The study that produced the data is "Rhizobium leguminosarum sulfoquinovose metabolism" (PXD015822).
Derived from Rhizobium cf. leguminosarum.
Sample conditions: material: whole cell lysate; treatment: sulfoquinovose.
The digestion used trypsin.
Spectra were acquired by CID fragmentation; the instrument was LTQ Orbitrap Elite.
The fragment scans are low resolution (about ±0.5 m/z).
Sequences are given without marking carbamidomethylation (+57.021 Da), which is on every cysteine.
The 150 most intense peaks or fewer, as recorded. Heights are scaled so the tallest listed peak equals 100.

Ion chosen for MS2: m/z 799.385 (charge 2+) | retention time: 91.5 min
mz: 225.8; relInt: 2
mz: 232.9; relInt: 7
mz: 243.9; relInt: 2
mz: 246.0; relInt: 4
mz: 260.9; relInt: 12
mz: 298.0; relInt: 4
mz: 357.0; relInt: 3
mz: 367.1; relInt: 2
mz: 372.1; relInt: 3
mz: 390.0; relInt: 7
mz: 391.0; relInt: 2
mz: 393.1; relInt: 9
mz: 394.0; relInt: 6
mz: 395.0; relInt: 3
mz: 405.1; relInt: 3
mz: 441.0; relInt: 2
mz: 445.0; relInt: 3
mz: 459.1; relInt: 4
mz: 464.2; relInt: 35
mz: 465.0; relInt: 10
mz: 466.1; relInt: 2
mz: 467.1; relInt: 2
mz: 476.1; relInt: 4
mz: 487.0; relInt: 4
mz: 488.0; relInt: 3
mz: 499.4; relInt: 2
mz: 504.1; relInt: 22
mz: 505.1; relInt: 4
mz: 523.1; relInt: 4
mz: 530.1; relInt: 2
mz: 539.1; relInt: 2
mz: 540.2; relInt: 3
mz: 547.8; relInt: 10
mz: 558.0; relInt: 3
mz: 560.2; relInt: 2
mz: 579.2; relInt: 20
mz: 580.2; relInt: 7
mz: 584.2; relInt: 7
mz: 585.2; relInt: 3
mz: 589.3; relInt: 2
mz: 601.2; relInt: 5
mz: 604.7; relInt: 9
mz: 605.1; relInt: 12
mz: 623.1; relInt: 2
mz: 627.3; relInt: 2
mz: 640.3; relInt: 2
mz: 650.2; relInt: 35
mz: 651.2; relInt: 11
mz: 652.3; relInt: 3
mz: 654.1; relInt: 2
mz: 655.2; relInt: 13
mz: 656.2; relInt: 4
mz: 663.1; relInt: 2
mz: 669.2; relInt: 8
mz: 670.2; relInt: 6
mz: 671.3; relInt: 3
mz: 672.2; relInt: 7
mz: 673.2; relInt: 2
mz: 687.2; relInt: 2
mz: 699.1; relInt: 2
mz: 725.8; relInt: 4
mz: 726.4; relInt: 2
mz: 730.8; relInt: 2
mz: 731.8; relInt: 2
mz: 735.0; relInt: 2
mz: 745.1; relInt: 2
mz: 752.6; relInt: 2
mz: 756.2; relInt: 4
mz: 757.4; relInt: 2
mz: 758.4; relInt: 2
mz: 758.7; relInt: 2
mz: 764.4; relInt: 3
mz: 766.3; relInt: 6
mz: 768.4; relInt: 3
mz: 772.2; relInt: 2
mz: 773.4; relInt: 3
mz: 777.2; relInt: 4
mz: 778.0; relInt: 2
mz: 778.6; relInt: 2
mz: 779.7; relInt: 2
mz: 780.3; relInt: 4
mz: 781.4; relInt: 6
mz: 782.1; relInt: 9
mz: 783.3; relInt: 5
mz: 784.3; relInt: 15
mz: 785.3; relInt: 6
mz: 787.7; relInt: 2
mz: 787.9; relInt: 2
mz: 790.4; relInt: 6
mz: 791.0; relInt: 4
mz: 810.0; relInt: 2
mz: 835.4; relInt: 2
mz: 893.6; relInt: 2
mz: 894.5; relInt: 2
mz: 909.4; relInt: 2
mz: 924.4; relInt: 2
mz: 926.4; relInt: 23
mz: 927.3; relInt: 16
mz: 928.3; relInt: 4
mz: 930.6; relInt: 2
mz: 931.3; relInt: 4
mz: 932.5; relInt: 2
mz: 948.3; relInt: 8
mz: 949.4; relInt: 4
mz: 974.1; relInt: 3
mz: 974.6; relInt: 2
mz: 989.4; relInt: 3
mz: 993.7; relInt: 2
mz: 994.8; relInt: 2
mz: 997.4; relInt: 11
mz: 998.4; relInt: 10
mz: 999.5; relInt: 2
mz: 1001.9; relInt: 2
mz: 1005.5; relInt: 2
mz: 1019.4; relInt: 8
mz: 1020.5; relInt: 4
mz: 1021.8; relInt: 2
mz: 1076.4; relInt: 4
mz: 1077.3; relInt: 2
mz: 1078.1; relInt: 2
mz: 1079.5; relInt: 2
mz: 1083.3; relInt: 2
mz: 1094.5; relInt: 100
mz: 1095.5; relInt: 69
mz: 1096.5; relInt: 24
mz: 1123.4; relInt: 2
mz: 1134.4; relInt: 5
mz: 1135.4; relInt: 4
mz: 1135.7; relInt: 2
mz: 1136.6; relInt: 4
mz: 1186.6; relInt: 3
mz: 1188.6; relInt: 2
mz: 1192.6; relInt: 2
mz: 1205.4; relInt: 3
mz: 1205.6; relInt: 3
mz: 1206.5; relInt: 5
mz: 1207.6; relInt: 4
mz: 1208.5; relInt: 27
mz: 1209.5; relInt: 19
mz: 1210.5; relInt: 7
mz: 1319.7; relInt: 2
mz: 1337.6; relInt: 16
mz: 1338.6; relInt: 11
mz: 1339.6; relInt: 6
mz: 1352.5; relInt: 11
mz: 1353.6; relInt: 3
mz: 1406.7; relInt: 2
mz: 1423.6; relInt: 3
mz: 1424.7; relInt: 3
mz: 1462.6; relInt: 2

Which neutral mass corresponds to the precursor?
1596.755 Da. Working: subtract the proton mass 1.00728 from the m/z, then multiply by 2.

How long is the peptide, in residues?
Peptide length = 14 residues.

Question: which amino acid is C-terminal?
It is arginine (R).

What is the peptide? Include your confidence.
FLENPAEFADAFAR
Chance of being right: 99%

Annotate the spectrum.
393.1 y_3+, 464.2 y_4+, 579.2 y_5+, 650.2 y_6+, 926.4 y_8+, 997.4 y_9+, 1094.5 y_10+, 547.8 y_10++, 1208.5 y_11+, 605.1 y_11++, 1337.6 y_12+, 669.2 y_12++, 260.9 b_2+, 504.1 b_4+, 601.2 b_5+, 672.2 b_6+, 948.3 b_8+, 1019.4 b_9+, 1134.4 b_10+, 1205.4 b_11+, 1352.5 b_12+, 1423.6 b_13+, 780.3 y_7-NH3+, 1076.4 y_10-H2O+, 372.1 b_3-H2O+, 487.0 b_4-NH3+, 584.2 b_5-NH3+, 655.2 b_6-NH3+, 784.3 b_7-NH3+, 931.3 b_8-NH3+, 476.1 a_4+, 465.0 y_4+ 13C, 505.1 b_4+ 13C, 580.2 y_5+ 13C, 585.2 b_5-NH3+ 13C, 651.2 y_6+ 13C, 656.2 b_6-NH3+ 13C, 673.2 b_6+ 13C, 785.3 b_7-NH3+ 13C, 927.3 y_8+ 13C, 949.4 b_8+ 13C, 1020.5 b_9+ 13C, 1095.5 y_10+ 13C, 1135.4 b_10+ 13C, 1209.5 y_11+ 13C, 1338.6 y_12+ 13C, 1353.6 b_12+ 13C